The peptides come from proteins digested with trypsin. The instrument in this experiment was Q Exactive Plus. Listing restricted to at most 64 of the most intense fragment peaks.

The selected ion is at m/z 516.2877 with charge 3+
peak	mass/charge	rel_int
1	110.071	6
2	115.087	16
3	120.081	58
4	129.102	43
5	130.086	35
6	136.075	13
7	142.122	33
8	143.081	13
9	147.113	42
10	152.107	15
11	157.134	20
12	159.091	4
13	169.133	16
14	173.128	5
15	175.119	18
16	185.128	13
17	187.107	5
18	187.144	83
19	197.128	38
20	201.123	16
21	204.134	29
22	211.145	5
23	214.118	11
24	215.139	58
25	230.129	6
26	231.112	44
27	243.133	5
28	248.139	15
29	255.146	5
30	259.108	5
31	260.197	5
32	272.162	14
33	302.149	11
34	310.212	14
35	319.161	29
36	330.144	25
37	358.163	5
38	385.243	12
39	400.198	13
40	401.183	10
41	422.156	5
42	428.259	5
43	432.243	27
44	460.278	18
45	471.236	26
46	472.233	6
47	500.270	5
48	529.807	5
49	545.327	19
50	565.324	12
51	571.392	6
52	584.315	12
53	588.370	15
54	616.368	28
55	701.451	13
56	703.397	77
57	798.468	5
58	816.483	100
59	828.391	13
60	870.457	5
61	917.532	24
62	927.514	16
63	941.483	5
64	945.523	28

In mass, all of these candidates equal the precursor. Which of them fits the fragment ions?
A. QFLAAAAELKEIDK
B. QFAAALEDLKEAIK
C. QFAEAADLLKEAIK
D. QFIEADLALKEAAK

Candidate B.

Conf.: 0.99
Ions assigned:
  120.081 imm(F)
  129.102 y1-H2O
  130.086 y1-NH3
  147.113 y1
  214.118 internal AAA
  248.139 a2
  259.108 b2-NH3
  260.197 y2
  330.144 b3-NH3
  400.198 b4-H2O
  401.183 b4-NH3
  460.278 y4
  471.236 b5-H2O
  529.807 y9²⁺
  565.324 y10²⁺
  584.315 b6-H2O
  588.370 y5
  701.451 y6
  798.468 y7-H2O
  816.483 y7
  828.391 b8-H2O
  927.514 y8-H2O
  941.483 b9-H2O
  945.523 y8